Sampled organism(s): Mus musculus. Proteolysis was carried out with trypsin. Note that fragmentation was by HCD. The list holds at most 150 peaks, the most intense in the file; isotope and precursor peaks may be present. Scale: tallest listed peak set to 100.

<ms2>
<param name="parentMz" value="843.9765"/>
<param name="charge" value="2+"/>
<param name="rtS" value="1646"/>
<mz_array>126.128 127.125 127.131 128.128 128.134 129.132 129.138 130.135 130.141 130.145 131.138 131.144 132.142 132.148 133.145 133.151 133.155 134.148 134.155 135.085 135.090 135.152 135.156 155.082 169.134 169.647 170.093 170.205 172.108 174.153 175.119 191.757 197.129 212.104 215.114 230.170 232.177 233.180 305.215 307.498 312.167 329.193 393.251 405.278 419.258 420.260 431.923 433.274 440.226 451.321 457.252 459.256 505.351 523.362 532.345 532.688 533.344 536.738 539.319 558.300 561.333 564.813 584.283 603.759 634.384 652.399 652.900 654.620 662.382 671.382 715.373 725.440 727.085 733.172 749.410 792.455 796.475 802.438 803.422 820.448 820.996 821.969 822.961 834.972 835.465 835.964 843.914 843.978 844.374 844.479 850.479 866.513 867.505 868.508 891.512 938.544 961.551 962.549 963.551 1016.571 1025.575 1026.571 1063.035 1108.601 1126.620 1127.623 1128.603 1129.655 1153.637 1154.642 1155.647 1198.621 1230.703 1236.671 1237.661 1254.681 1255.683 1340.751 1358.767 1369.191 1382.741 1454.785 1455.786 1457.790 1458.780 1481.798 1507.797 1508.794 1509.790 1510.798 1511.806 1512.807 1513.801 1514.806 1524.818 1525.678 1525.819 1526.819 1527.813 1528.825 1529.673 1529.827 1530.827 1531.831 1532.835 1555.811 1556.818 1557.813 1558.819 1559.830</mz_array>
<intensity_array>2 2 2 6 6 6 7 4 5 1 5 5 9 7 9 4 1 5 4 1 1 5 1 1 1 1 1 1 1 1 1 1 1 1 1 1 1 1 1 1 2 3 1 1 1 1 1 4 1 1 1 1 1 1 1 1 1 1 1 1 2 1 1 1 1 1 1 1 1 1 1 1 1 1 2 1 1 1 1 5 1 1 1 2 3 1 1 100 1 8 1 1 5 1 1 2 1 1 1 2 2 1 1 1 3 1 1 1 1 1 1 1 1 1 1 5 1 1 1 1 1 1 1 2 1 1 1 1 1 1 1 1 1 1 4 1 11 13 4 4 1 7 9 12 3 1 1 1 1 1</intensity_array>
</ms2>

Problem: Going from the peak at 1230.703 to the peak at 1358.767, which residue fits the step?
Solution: gap=128.064; residue=glutamine (Q); residue mass=128.059

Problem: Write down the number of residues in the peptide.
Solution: Residue count: 13.

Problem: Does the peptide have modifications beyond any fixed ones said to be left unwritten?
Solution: Yes. Present: a TMTpro tag on the N-terminus.

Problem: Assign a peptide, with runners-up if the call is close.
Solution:
#1 (+304.21)-QQTSAPVLTQPGR - 99%

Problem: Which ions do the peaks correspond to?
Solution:
* 126.128 = reporter
* 127.125 = reporter
* 127.131 = reporter
* 128.128 = reporter
* 128.134 = reporter
* 129.132 = reporter
* 129.138 = reporter
* 130.135 = reporter
* 130.141 = reporter
* 130.145 = reporter
* 131.138 = reporter
* 131.144 = reporter
* 132.142 = reporter
* 132.148 = reporter
* 133.145 = reporter
* 133.151 = reporter
* 133.155 = reporter
* 134.148 = reporter
* 134.155 = reporter
* 135.152 = reporter
* 135.156 = reporter
* 175.119 = y1
* 215.114 = y2-NH3
* 305.215 = intact tag
* 312.167 = y3-NH3
* 329.193 = y3
* 405.278 = a1
* 433.274 = b1
* 440.226 = y4-NH3
* 457.252 = y4
* 539.319 = internal PVLTQ
* 558.300 = y5
* 561.333 = b2
* 634.384 = a3
* 662.382 = b3
* 671.382 = y6
* 749.410 = b4
* 792.455 = a5
* 802.438 = b5-H2O
* 803.422 = b5-NH3
* 820.448 = b5
* 834.972 = p-H2O^2+
* 835.465 = p-NH3^2+
* 835.964 = p-NH3^2+ isotope
* 843.978 = p^2+
* 844.479 = p^2+ isotope
* 850.479 = y8-NH3
* 867.505 = y8
* 868.508 = y8 isotope
* 938.544 = y9
* 1016.571 = b7
* 1025.575 = y10
* 1026.571 = y10 isotope
* 1126.620 = y11
* 1127.623 = y11 isotope
* 1129.655 = b8
* 1230.703 = b9
* 1236.671 = y12-H2O
* 1237.661 = y12-NH3
* 1254.681 = y12
* 1255.683 = y12 isotope
* 1340.751 = b10-H2O
* 1358.767 = b10

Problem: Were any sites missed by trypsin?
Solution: No, none.